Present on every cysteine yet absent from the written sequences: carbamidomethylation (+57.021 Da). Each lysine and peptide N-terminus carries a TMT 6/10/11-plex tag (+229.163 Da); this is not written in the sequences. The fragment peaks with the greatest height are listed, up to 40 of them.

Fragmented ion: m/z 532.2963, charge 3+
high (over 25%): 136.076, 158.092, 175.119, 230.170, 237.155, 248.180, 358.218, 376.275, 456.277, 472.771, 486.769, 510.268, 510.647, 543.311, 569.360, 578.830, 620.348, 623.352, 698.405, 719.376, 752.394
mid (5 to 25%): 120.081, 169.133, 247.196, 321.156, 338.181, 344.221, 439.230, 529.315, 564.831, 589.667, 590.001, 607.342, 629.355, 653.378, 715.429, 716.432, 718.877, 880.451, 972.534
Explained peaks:
- 175.119: y1
- 338.181: y2
- 439.230: y3
- 510.268: y4
- 623.352: y5
- 752.394: y6
- 880.451: y7
- 237.155: b2^2
- 715.429: b4
- 358.218: b4^2
- 972.534: b6
- 486.769: b6^2
- 543.311: b7^2
- 578.830: b8^2
- 629.355: b9^2
- 158.092: y1-NH3
- 321.156: y2-NH3
- 456.277: b2-NH3
- 569.360: b3-NH3
- 698.405: b4-NH3
- 620.348: b9-H2O^2
- 136.076: Imm-Y
- 230.170: whole tag
Shortlist:
#1 SRLEQEIATYR: 99%
Modifications: only the fixed ones | Molecular formula: C66[13C]4H116N19[15N]O22 | Monoisotopic mass: 1593.8678 Da | Precursor error: -0.4 ppm | Bond coverage: 8 of 10 | From protein: Keratin, type I cytoskeletal 19 (KRT19, P08727) | Location: 371-381

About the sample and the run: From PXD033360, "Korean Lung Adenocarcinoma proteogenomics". Sample from Homo sapiens. The digestion used trypsin. Instrument: Q Exactive; fragmentation: HCD.